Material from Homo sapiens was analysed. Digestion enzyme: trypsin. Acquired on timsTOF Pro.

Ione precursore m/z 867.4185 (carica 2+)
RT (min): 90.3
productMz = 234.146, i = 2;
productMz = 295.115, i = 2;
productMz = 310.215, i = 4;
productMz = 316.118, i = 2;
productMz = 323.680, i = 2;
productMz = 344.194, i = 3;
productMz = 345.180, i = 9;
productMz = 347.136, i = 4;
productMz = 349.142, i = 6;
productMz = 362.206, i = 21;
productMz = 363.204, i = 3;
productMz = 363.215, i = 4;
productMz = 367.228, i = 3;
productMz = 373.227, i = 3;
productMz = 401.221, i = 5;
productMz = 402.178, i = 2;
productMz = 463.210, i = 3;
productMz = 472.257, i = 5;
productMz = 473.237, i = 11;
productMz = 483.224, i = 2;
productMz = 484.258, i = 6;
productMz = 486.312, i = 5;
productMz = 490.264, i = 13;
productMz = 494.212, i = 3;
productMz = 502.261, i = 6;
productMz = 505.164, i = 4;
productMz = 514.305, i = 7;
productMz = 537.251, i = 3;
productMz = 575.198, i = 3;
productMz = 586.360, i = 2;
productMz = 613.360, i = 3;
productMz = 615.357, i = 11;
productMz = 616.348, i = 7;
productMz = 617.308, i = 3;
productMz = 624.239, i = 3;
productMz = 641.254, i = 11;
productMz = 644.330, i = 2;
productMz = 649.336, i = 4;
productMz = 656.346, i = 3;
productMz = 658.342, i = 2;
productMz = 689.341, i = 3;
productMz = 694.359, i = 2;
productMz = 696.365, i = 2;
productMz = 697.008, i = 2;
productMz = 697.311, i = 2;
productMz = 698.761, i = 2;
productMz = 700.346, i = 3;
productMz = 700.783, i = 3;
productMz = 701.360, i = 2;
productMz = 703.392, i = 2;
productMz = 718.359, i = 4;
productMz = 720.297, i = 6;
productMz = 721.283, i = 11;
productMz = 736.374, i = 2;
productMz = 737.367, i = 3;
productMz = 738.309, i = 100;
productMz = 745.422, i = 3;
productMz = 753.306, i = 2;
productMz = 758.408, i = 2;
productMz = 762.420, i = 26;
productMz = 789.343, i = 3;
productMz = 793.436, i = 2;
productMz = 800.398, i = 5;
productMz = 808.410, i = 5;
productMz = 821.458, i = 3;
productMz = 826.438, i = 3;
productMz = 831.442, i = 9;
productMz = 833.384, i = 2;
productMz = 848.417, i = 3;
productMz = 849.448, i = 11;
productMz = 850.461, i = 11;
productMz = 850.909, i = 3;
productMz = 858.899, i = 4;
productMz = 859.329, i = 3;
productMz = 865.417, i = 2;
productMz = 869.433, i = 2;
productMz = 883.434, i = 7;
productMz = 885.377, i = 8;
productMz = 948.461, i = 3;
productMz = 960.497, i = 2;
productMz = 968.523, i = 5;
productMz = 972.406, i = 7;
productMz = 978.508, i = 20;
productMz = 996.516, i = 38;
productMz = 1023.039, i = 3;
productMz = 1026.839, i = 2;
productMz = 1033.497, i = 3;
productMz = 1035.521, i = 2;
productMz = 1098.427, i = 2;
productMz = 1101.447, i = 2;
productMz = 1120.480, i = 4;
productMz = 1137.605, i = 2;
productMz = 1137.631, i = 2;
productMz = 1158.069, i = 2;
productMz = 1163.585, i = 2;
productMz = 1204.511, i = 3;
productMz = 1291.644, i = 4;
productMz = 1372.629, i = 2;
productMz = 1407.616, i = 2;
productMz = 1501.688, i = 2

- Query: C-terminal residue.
  Residue: lysine (K).

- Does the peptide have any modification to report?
  Yes, modified as follows: trioxidation on C11.

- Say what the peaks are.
  y2: 234.146
b3: 310.215
y3-H2O: 344.194
y3-NH3: 345.180
y3: 362.206
b4: 367.228
int. PVGF: 401.221
y4-H2O: 472.257
y4-NH3: 473.237
int. FTFS: 483.224
a5: 486.312
y4: 490.264
b5: 514.305
b6: 615.357
y5-NH3: 624.239
y5: 641.254
int. PVGFTF: 649.336
y6-H2O: 720.297
y6-NH3: 721.283
y6: 738.309
b7: 762.420
a8: 821.458
b8-H2O: 831.442
b8: 849.448
p-NH3++: 858.899
y7: 885.377
a9: 968.523
y8: 972.406
b9-H2O: 978.508
b9: 996.516
y9-H2O: 1101.447
b12: 1372.629
y12-NH3: 1407.616

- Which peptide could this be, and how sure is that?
  LPVGFTFSFPC[Trioxidation]QQSK (very likely, 90%)

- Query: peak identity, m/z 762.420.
  The peak at m/z 762.420 is the ion b7, which here means the first 7 residues (LPVGFTF), charge 1+.

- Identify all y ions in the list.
  y2, y3, y4, y5, y6, y7 and y8.